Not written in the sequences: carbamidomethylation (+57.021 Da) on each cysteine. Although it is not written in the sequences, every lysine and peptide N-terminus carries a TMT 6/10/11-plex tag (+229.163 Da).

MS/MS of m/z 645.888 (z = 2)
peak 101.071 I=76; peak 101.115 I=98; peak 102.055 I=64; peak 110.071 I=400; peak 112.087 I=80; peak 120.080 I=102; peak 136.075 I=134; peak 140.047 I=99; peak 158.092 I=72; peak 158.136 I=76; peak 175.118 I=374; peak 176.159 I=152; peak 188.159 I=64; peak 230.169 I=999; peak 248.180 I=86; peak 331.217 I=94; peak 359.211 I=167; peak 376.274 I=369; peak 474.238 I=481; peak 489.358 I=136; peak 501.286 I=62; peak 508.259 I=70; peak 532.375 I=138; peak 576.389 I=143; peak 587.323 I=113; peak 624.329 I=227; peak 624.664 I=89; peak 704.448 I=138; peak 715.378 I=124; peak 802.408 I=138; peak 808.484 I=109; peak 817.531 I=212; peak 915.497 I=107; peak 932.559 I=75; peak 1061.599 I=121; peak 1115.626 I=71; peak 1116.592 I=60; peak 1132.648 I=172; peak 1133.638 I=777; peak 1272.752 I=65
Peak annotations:
y1 +K: 376.274
y2 +L: 489.358
y3 +S: 576.389
y4 +Q: 704.448
y5 +L: 817.531
y6 +D: 932.559
b1 +E: 359.211
b2 +D: 474.238
b3 +L: 587.323
b4 +Q: 715.378
b5 +S: 802.408
b6 +L: 915.497
a1: 331.217
imm Q: 101.071
imm E: 102.055
tag ion: 230.169
Proposed peptides:
1. EDLQSLK: 0.90
2. EDIQSLK: 0.10
Mass alone cannot separate the I and L versions.
PTMs: only the fixed ones; Cleavages seen: 6 of 6

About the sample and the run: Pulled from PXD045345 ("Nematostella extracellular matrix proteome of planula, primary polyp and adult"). In terms of species, the sample is from Nematostella vectensis. Sample conditions: material: decellularized mesoglea (extracellular matrix). The proteins were cleaved with trypsin. The mass spectrometer was Q Exactive.